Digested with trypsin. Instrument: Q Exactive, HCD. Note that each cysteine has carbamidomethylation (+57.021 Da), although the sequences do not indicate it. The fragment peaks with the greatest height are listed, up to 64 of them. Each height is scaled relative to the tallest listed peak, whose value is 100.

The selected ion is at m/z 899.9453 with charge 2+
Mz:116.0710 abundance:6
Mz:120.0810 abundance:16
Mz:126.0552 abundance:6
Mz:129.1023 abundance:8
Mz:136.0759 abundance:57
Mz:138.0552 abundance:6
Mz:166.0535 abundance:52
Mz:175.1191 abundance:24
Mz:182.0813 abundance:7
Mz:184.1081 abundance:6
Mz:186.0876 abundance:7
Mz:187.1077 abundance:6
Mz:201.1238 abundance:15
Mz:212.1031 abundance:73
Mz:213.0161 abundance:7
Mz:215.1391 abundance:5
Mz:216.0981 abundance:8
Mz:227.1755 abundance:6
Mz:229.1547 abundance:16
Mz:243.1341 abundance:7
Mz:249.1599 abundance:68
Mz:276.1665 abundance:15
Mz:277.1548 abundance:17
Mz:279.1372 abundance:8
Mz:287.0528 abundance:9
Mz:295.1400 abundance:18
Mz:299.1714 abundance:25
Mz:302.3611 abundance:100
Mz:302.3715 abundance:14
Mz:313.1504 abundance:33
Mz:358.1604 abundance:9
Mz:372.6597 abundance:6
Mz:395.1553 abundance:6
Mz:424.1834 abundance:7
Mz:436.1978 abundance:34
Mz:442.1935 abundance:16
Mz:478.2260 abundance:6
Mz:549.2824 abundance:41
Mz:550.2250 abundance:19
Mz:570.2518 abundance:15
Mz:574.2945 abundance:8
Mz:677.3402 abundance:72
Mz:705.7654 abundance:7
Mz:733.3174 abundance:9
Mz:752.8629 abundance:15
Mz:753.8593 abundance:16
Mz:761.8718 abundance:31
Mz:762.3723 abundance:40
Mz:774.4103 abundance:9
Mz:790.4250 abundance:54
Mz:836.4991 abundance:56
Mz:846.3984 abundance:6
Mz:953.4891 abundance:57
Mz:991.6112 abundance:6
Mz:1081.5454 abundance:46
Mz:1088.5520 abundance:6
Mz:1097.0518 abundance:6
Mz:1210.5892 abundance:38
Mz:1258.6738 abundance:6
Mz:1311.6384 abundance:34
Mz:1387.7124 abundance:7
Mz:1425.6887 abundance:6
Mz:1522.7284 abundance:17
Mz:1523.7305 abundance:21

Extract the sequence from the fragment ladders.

The neutral mass calculated from the precursor m/z 899.9453 and charge 2+ is 1797.876 Da.

The y ladder begins at 19.018 (water plus a proton) and is read from the C-terminus:
y1 175.1191: +156.1013 = R
y2 276.1665: +101.0474 = T
y3 436.1978: +160.0313 = C(+57.02)
y4 549.2824: +113.0846 = L/I
y5 677.3402: +128.0578 = Q
y6 790.4250: +113.0848 = L/I
y7 953.4891: +163.0641 = Y
y8 1081.5454: +128.0563 = Q
y9 1210.5892: +129.0438 = E
y10 1311.6384: +101.0492 = T
y11 1425.6887: +114.0503 = N
y12 1522.7284: +97.0397 = P
What is left from the last y ion to MH+: 276.15 = a gap that may be L/I + Y (this step gives no order)

b series | from N-terminus | start H+ (1.007):
b2 277.1548: +276.1475 = a gap that may be L/I + Y (this step gives no order)
b ion 846.3984: +569.2436 = a gap that this step does not resolve
b ion 1523.7305: +677.3321 = a gap that this step does not resolve
Final b -> MH+ less water: 257.14 = a gap that may be E + K, or R + T (this step gives no order)

That gives [276.1475 Da]PNTEQYLQLCTR; these steps do not settle the rest. Each L may be isoleucine.

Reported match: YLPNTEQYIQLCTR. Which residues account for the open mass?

276.1475: YL, 276.147 by calculation
Total: 1797.872 Da calculated, 1797.876 Da from the precursor.

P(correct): 99%
Interpreted peaks: 212.1031 internal-PN; 677.3402 y5; 249.1599 a2; 136.0759 immonium Y; 953.4891 y7; 790.4250 y6; 1081.5454 y8; 549.2824 y4; 762.3723 y12 2+ M+1; 1210.5892 y9; 1311.6384 y10; 436.1978 y3; 313.1504 internal-PNT; 761.8718 y12 2+; 175.1191 y1; 1523.7305 b12; 295.1400 internal-PNT-H2O; 1522.7284 y12; 277.1548 b2; 442.1935 internal-PNTE; 752.8629 y12-H2O 2+; 276.1665 y2; 570.2518 internal-PNTEQ; 733.3174 internal-PNTEQY; 216.0981 internal-NT; 1425.6887 y11; 184.1081 internal-PN-CO; 846.3984 b7